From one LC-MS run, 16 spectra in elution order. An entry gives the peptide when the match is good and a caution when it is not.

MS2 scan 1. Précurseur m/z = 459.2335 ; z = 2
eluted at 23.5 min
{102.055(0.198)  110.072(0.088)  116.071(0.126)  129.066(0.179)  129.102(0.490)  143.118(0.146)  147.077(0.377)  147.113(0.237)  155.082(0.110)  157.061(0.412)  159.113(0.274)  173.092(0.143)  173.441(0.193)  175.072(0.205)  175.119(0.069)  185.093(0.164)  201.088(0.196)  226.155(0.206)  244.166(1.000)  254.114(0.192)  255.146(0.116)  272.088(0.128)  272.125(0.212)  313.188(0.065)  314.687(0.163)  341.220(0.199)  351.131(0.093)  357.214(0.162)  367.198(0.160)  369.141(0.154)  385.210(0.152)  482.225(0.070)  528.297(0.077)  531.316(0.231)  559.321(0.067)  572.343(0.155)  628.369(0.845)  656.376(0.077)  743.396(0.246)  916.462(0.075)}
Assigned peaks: y1+ (147.113) | y2+ (244.166) | y5+ (531.316) | y6+ (628.369) | y6++ (314.687) | y7+ (743.396) | b2+ (175.072) | y1-H2O+ (129.102) | y2-H2O+ (226.155) | b2-H2O+ (157.061) | b3-H2O+ (272.088) | b4-H2O+ (369.141) | a2+ (147.077) | PS internal (185.093) | PSS-H2O internal (254.114) | PSS internal (272.125) | PSSL internal (385.210)
Putative peptide: SSDPSSLPK
Posterior probability: 0.98

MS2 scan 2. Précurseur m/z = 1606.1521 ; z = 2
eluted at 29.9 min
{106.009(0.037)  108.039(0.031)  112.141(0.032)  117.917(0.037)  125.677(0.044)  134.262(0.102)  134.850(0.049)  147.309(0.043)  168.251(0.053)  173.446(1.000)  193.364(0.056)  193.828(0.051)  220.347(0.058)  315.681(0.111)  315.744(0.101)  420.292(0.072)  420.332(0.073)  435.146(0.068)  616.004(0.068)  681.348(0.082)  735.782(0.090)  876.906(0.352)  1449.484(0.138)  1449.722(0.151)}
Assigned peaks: no ion series assigned
Putative peptide: unknown

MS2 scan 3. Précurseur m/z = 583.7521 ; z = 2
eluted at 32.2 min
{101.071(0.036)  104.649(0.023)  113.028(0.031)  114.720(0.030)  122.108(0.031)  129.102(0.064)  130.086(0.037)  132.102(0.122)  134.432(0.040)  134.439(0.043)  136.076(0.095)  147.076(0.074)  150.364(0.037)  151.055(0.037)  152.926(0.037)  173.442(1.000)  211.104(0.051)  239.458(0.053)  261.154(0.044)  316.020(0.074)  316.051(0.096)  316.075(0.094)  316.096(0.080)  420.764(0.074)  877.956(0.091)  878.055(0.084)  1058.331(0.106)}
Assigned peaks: no ion series assigned
Putative peptide: no reliable match

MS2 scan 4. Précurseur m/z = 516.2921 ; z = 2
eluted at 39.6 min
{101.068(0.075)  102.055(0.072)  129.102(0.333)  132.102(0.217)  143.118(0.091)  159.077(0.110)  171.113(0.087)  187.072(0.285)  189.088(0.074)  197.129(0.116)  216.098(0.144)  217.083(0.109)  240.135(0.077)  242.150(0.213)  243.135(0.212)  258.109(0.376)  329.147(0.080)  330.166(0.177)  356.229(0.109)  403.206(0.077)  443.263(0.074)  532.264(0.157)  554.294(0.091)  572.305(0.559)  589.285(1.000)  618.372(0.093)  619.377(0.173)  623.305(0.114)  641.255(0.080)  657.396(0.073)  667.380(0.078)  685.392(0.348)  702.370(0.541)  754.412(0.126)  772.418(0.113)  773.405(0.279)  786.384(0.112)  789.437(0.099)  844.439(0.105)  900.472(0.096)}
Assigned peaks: y1+ (132.102) | b3+ (356.229) | b4+ (443.263) | b5+ (572.305) | b6+ (685.392) | b7+ (772.418) | b8+ (900.472) | y2-H2O+ (242.150) | y2-NH3+ (243.135) | y3-NH3+ (330.166) | b2-NH3+ (240.135) | b5-H2O+ (554.294) | b6-H2O+ (667.380) | b7-H2O+ (754.412) | a6+ (657.396) | immonium E (102.055)
Putative peptide: KQVSELSQL
Posterior probability: 0.98

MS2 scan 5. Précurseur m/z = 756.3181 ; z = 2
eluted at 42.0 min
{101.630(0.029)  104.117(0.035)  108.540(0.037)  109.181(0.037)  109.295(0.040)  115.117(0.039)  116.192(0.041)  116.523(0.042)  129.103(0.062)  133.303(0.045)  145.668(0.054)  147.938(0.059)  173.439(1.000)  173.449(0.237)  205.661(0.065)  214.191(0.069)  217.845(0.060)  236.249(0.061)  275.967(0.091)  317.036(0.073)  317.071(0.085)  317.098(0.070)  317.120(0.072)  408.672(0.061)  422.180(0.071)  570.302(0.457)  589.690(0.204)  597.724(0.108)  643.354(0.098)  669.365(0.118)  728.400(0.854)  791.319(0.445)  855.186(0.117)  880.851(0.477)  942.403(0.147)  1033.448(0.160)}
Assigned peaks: no ion series assigned
Putative peptide: unassigned

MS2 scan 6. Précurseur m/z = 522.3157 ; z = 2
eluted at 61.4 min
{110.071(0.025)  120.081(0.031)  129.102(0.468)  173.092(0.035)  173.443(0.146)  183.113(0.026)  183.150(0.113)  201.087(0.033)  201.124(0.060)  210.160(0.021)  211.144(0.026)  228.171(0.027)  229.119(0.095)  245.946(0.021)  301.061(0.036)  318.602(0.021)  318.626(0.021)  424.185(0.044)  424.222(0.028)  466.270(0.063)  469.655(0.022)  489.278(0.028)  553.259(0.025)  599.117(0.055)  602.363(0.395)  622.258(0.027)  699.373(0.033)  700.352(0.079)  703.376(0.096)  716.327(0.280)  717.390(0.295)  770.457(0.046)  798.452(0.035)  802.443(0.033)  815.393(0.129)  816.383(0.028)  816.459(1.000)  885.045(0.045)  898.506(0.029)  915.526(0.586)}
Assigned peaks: y4+ (489.278) | y5+ (602.363) | y6+ (717.390) | y7+ (816.459) | y8+ (915.526) | b2+ (228.171) | y6-H2O+ (699.373) | y7-H2O+ (798.452) | y8-NH3+ (898.506) | b2-H2O+ (210.160) | b2-NH3+ (211.144) | LS-H2O internal (183.113) | LS internal (201.124) | DL internal (229.119)
Putative peptide: KVVDLLSNR
Posterior probability: 0.98

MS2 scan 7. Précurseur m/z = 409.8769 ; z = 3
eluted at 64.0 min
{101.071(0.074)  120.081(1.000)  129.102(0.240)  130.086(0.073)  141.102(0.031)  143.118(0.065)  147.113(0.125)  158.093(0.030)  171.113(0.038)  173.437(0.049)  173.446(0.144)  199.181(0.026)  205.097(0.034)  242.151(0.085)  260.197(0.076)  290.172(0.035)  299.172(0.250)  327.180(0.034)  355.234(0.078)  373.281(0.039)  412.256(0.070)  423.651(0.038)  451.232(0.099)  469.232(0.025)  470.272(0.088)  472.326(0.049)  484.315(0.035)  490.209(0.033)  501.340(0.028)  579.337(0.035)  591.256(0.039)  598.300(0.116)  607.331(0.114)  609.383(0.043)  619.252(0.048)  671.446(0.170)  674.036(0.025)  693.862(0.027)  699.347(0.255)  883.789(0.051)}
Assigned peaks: no ion series assigned
Putative peptide: not identified

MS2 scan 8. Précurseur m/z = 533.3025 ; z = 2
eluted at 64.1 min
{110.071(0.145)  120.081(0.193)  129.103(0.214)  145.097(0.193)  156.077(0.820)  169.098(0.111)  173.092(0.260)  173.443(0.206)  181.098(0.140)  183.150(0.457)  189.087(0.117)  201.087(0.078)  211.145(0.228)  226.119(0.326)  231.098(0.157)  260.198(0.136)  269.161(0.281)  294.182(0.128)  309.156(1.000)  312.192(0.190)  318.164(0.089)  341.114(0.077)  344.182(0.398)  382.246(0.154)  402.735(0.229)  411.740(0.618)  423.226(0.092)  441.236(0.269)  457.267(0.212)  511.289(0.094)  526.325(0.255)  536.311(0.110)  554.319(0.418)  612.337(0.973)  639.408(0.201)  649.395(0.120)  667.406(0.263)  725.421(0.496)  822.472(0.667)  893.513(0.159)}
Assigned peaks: y1+ (156.077) | y2+ (269.161) | y3+ (382.246) | y4+ (511.289) | y5+ (612.337) | y6+ (725.421) | y7+ (822.472) | y7++ (411.740) | y8+ (893.513) | b2+ (173.092) | y7-H2O++ (402.735) | b3-H2O+ (226.119) | a2+ (145.097) | AP internal (169.098) | PL-CO internal (183.150) | PL internal (211.145) | TE internal (231.098) | PLT-H2O internal (294.182) | PLT internal (312.192) | LTE internal (344.182) | PLTE internal (441.236) | LTEL internal (457.267) | PLTEL internal (554.319) | PLTELL internal (667.406) | immonium H (110.071)
Putative peptide: ATAPLTELLH
Posterior probability: 0.99

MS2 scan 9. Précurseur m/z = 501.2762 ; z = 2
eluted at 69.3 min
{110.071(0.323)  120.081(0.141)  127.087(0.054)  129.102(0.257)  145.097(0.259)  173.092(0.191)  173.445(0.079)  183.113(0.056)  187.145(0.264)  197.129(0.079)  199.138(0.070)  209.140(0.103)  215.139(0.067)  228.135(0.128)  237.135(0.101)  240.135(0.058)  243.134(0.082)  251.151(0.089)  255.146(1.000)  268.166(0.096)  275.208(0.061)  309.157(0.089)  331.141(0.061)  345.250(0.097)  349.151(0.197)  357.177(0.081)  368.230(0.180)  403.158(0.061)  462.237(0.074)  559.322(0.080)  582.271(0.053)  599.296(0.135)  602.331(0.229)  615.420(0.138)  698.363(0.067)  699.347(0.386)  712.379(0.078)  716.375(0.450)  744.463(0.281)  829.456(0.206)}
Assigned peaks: y2+ (255.146) | y3+ (368.230) | y5+ (602.331) | y6+ (716.375) | y7+ (829.456) | b2+ (173.092) | y2-H2O+ (237.135) | y6-H2O+ (698.363) | y6-NH3+ (699.347) | b3-H2O+ (268.166) | a2+ (145.097) | TL-CO internal (187.145) | TL-H2O internal (197.129) | TL internal (215.139) | LN internal (228.135) | IH internal (251.151) | NSF-H2O internal (331.141) | NSF internal (349.151) | LNSF internal (462.237) | immonium H (110.071) | immonium F (120.081)
Putative peptide: ATLNSFIHV
Posterior probability: 0.95

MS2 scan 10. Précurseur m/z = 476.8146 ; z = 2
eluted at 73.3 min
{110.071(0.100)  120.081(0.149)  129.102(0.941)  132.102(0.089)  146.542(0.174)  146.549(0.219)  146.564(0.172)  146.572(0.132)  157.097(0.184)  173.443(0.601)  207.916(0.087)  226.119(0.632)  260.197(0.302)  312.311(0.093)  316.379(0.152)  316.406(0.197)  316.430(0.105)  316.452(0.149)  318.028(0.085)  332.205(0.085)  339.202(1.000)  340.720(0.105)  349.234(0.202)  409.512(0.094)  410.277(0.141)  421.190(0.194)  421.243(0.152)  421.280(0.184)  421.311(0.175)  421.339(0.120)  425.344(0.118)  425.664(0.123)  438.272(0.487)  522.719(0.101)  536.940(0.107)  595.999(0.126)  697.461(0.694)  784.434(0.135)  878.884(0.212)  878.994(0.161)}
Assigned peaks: y1+ (132.102) | y2+ (260.197) | y6+ (697.461) | y6++ (349.234) | b2+ (157.097) | y6-NH3++ (340.720) | a2+ (129.102) | PQL internal (339.202) | VPQL internal (438.272)
Putative peptide: GVVPQLVKL
Posterior probability: 0.75
Lower-ranked matches: something else (prob. 0.25)

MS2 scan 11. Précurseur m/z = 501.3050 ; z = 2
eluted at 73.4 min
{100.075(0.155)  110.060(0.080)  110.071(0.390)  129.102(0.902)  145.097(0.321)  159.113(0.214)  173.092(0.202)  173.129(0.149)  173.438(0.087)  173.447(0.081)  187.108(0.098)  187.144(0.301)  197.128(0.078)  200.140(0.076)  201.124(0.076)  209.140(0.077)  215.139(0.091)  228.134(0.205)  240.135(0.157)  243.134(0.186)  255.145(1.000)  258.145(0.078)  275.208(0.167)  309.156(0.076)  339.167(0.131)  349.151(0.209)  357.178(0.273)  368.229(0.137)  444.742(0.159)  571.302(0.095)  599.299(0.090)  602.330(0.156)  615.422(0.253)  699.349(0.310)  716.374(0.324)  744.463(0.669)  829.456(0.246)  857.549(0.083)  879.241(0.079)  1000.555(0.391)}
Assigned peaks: no ion series assigned
Putative peptide: no confident match

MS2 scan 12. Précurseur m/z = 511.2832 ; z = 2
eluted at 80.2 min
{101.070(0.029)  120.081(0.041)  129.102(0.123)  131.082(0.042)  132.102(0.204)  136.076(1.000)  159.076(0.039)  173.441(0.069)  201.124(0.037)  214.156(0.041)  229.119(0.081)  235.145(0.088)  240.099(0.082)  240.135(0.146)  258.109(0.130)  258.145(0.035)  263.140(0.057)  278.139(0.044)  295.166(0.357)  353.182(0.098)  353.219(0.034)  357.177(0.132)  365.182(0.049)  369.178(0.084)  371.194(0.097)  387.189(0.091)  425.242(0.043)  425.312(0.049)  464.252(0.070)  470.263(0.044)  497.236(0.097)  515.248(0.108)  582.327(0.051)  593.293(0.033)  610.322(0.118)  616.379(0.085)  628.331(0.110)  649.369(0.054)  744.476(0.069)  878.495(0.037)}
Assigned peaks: y1+ (132.102) | y2+ (295.166) | b2+ (159.076) | b3+ (258.145) | b4+ (387.189) | b5+ (515.248) | b6+ (628.331) | b3-H2O+ (240.135) | b4-H2O+ (369.178) | b5-H2O+ (497.236) | b6-H2O+ (610.322) | a2+ (131.082) | TV internal (201.124) | VE internal (229.119) | VY-CO internal (235.145) | EQ-H2O internal (240.099) | EQ internal (258.109) | VY internal (263.140) | EQI-H2O internal (353.182) | VEQ internal (357.177) | EQI internal (371.194) | VEQI internal (470.263) | immonium Q (101.070) | immonium Y (136.076)
Putative peptide: GTVEQIVYL
Posterior probability: 0.99

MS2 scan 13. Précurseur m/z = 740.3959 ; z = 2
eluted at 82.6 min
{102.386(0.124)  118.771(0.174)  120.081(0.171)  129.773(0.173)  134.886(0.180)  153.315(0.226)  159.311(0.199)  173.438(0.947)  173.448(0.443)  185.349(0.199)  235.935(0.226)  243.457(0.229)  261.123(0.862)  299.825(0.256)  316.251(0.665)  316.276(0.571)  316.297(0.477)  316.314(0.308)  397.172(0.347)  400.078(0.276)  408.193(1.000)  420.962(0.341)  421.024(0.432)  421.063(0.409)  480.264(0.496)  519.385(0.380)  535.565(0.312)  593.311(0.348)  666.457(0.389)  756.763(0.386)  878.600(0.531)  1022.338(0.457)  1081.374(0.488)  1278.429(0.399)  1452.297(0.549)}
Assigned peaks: no ion series assigned
Putative peptide: none found

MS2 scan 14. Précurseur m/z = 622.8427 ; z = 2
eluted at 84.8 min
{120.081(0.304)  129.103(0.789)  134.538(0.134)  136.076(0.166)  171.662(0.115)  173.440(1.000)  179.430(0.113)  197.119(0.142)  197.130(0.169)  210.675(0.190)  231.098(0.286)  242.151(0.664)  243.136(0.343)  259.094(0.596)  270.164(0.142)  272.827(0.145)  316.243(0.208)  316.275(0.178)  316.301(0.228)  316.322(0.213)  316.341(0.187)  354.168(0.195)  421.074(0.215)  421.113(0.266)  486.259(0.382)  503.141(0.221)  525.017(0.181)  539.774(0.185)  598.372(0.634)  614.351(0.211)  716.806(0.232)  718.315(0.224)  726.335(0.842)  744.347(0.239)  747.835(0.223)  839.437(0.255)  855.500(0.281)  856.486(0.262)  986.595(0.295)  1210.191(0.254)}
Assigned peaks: y8+ (986.595) | b2+ (259.094) | b4+ (486.259) | b5+ (614.351) | b7+ (856.486) | y2-H2O+ (242.151) | y2-NH3+ (243.136) | a2+ (231.098)
Putative peptide: EEKVKLEEQL
Posterior probability: 0.70
Lower-ranked matches: something else (prob. 0.30)

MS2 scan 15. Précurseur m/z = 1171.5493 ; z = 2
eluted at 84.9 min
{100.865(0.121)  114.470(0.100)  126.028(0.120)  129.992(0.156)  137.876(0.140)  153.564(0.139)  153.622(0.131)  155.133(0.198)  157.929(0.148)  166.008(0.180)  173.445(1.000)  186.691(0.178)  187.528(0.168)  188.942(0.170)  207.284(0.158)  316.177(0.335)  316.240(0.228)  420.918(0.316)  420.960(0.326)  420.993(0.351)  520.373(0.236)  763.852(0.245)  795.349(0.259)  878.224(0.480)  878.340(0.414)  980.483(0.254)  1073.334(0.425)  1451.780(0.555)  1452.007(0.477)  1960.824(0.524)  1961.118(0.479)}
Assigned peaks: no ion series assigned
Putative peptide: no peptide assigned

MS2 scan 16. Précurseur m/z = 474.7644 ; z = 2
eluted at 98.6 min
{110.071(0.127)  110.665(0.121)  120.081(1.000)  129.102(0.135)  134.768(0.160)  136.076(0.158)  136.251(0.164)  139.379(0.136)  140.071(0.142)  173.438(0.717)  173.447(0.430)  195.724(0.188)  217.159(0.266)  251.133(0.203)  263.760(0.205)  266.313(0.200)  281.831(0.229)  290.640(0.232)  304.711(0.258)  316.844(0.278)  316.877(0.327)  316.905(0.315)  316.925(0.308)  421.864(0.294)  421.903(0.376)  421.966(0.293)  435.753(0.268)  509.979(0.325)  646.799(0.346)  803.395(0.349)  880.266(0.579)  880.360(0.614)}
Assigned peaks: no ion series assigned
Putative peptide: none found

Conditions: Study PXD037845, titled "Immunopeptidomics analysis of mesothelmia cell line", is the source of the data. The sample under study is from Homo sapiens. The peptides were measured without protease digestion. MS/MS acquired on Orbitrap Fusion.